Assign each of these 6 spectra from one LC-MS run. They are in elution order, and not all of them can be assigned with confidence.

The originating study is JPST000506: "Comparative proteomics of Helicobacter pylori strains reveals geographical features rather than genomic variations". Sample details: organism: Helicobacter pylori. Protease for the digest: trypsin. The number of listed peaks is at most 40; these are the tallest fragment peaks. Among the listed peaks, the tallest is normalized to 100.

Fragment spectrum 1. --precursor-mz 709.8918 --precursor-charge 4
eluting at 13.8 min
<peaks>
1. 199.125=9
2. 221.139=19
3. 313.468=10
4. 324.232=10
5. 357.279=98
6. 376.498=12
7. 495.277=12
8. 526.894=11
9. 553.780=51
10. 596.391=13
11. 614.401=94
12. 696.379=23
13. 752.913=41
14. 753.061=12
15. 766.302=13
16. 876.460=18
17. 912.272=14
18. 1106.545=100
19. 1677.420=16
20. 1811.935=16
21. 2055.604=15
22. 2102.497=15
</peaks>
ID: KHSANIPAGIFSAPILLPALC[Carbamidomethyl]ELFEK
Probability correct: 0.60
Not ruled out: another sequence or form (confidence 0.40)
Fragment matches:
| m/z | ion |
|---|---|
| 1106.545 | y(9) |
| 553.780 | y(9)++ |
| 876.460 | b(9) |
| 495.277 | b(10)++ |
| 696.379 | b(14)++ |
| 752.913 | b(15)++ |

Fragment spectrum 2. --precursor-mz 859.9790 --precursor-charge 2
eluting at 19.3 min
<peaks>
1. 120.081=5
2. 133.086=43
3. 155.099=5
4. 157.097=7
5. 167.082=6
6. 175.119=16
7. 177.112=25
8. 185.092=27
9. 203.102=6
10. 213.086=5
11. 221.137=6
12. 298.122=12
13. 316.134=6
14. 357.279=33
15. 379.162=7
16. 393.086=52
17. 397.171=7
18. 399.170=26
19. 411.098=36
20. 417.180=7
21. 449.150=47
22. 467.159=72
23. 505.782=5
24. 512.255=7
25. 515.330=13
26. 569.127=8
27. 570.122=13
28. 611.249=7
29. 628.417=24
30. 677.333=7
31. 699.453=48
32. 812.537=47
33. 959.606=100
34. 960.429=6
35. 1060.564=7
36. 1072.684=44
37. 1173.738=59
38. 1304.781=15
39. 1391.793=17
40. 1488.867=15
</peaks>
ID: ETPSMTLFIALNLIR
Probability correct: 0.99
Fragment matches:
| m/z | ion |
|---|---|
| 175.119 | y(1) |
| 515.330 | y(4) |
| 628.417 | y(5) |
| 699.453 | y(6) |
| 812.537 | y(7) |
| 959.606 | y(8) |
| 1072.684 | y(9) |
| 1173.738 | y(10) |
| 1304.781 | y(11) |
| 1488.867 | y(13) |
| 213.086 | b(2)-H2O |
| 397.171 | b(4)-H2O |
| 203.102 | a(2) |
| 157.097 | int(PS-CO) |
| 167.082 | int(PS-H2O) |
| 185.092 | int(PS) |
| 298.122 | int(PSM-H2O) |
| 316.134 | int(PSM) |
| 417.180 | int(TPSM) |
| 677.333 | int(PSMTLF) |
| 120.081 | imm. F |

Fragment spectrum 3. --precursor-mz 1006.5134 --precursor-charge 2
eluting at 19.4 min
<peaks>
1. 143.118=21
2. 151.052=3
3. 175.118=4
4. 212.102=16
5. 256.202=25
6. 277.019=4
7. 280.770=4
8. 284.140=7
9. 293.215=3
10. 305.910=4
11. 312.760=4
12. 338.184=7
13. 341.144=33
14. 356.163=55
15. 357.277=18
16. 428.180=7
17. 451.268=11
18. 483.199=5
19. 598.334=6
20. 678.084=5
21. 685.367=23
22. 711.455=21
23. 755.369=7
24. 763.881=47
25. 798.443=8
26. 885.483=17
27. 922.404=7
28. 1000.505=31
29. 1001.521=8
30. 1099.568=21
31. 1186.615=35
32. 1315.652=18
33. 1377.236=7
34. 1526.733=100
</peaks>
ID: C[Carbamidomethyl]VLLPNESVDSLSFLYR
Probability correct: 0.99
Fragment matches:
| m/z | ion |
|---|---|
| 175.118 | y(1) |
| 338.184 | y(2) |
| 451.268 | y(3) |
| 598.334 | y(4) |
| 685.367 | y(5) |
| 798.443 | y(6) |
| 885.483 | y(7) |
| 1000.505 | y(8) |
| 1099.568 | y(9) |
| 1186.615 | y(10) |
| 1315.652 | y(11) |
| 1526.733 | y(13) |
| 763.881 | y(13)++ |
| 755.369 | y(13)-NH3++ |
| 212.102 | int(PN) |
| 341.144 | int(PNE) |
| 428.180 | int(PNES) |

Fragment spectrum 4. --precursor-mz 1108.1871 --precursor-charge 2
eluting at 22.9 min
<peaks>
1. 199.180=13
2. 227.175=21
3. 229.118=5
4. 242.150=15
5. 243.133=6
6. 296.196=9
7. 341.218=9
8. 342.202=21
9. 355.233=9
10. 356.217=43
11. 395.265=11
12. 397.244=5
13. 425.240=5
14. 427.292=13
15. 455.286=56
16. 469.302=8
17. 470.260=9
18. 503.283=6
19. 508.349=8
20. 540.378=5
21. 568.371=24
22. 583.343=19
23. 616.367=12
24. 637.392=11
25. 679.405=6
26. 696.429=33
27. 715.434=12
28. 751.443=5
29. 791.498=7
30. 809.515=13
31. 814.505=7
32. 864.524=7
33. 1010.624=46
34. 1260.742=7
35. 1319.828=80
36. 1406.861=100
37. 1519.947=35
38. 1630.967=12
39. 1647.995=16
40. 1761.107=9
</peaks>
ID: IIEVLQISPIVPVVVIENIK
Probability correct: 0.99
Fragment matches:
| m/z | ion |
|---|---|
| 503.283 | y(4) |
| 616.367 | y(5) |
| 715.434 | y(6) |
| 814.505 | y(7) |
| 1010.624 | y(9) |
| 1319.828 | y(12) |
| 1406.861 | y(13) |
| 1519.947 | y(14) |
| 1647.995 | y(15) |
| 227.175 | b(2) |
| 356.217 | b(3) |
| 455.286 | b(4) |
| 568.371 | b(5) |
| 696.429 | b(6) |
| 809.515 | b(7) |
| 1630.967 | y(15)-NH3 |
| 679.405 | b(6)-NH3 |
| 791.498 | b(7)-H2O |
| 199.180 | a(2) |
| 427.292 | a(4) |
| 540.378 | a(5) |
| 229.118 | int(EV) |
| 242.150 | int(LQ) |
| 243.133 | int(IE) |
| 296.196 | int(VPV) |
| 341.218 | int(VLQ) |
| 342.202 | int(IEV) |
| 355.233 | int(LQI) |
| 395.265 | int(VPVV) |
| 397.244 | int(SPIV) |
| 470.260 | int(EVLQ) |
| 508.349 | int(PVVVI) |
| 637.392 | int(PVVVIE) |

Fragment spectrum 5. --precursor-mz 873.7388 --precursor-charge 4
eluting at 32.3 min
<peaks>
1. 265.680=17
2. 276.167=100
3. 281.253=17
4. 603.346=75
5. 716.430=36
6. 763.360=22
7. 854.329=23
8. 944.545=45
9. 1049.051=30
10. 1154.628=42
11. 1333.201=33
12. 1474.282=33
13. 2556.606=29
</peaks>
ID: ITAGKYEPTPLQPGIHFFVPIIQDILIVDTR
Probability correct: 0.60
Not ruled out: another sequence or form (confidence 0.40)
Fragment matches:
| m/z | ion |
|---|---|
| 276.167 | y(2) |
| 603.346 | y(5) |
| 716.430 | y(6) |
| 944.545 | y(8) |

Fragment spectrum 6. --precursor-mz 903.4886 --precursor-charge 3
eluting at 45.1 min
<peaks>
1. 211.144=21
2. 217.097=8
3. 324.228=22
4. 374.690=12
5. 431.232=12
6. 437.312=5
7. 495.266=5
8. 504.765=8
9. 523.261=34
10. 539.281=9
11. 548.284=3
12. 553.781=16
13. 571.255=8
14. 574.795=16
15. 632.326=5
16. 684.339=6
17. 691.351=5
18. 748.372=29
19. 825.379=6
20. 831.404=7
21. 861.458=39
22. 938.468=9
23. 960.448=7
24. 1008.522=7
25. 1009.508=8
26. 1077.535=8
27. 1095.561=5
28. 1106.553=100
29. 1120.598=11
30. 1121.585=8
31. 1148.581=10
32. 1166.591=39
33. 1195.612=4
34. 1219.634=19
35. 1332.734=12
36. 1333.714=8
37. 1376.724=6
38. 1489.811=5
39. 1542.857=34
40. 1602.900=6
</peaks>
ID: HSANIPAGIFSAPILLPALC[Carbamidomethyl]ELFEK
Probability correct: 0.99
Fragment matches:
| m/z | ion |
|---|---|
| 825.379 | y(6) |
| 938.468 | y(7) |
| 1009.508 | y(8) |
| 1106.553 | y(9) |
| 553.781 | y(9)++ |
| 1219.634 | y(10) |
| 1332.734 | y(11) |
| 1542.857 | y(13) |
| 523.261 | b(5) |
| 691.351 | b(7) |
| 748.372 | b(8) |
| 374.690 | b(8)++ |
| 861.458 | b(9) |
| 431.232 | b(9)++ |
| 1008.522 | b(10) |
| 504.765 | b(10)++ |
| 1095.561 | b(11) |
| 548.284 | b(11)++ |
| 1166.591 | b(12) |
| 632.326 | b(13)++ |
| 1376.724 | b(14) |
| 1489.811 | b(15) |
| 1602.900 | b(16) |
| 1077.535 | b(11)-H2O |
| 539.281 | b(11)-H2O++ |
| 1148.581 | b(12)-H2O |
| 574.795 | b(12)-H2O++ |
| 495.266 | a(5) |
| 211.144 | int(IP) |
| 324.228 | int(PIL) |
| 437.312 | int(PILL) |
| 571.255 | int(PALC[Carbamidomethyl]E) |
| 684.339 | int(PALC[Carbamidomethyl]EL) |